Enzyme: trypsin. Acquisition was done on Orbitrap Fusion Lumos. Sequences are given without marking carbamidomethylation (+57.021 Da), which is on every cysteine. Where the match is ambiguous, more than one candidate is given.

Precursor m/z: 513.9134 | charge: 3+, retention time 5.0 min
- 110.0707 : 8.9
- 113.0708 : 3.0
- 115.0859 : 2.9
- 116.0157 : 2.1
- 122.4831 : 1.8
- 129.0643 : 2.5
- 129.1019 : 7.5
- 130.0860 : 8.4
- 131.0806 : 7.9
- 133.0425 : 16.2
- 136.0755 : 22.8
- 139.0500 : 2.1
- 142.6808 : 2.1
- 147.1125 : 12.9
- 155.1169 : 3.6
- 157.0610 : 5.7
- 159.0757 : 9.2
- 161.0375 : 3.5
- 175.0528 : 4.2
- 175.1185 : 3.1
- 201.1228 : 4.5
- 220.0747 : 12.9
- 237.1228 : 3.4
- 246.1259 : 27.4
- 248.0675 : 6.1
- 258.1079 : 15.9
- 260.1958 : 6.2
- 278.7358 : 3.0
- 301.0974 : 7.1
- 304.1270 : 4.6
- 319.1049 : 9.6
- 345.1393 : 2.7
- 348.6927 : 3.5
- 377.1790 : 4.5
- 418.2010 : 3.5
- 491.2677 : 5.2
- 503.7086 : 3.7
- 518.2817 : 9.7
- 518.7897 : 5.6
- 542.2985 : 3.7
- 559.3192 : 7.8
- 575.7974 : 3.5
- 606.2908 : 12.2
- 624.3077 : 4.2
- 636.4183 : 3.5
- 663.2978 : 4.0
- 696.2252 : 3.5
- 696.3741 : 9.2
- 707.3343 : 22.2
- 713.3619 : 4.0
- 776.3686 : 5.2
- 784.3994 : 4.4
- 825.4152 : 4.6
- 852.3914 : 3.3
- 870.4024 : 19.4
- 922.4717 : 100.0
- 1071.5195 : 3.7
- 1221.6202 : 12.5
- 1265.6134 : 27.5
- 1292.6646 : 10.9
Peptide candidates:
1. CSAADLPEHQGNLK	confident
Formula: C63H102N20O23S | Error: +2.4 ppm | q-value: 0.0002 | Precursor neutral mass: 1538.718 Da | Residues the ladder does not order: C1-S2, Q10-N12
Peak identities: imm(H) at 110.07, y1-H2O at 129.10, y1-NH3 at 130.09, internal SA-CO at 131.08, a1 at 133.04, y1 at 147.11, internal SA at 159.08, a2 at 220.07, b2 at 248.07, internal AAD at 258.11, y2 at 260.20, b3-H2O at 301.10, b3 at 319.10, internal SAAD at 345.14, y6(2+) at 348.69, y9(2+) at 518.28, y5-NH3 at 542.30, y5 at 559.32, y10(2+) at 575.80, y6 at 696.37, y7 at 825.42, y8 at 922.47, y11 at 1221.62, y12 at 1292.66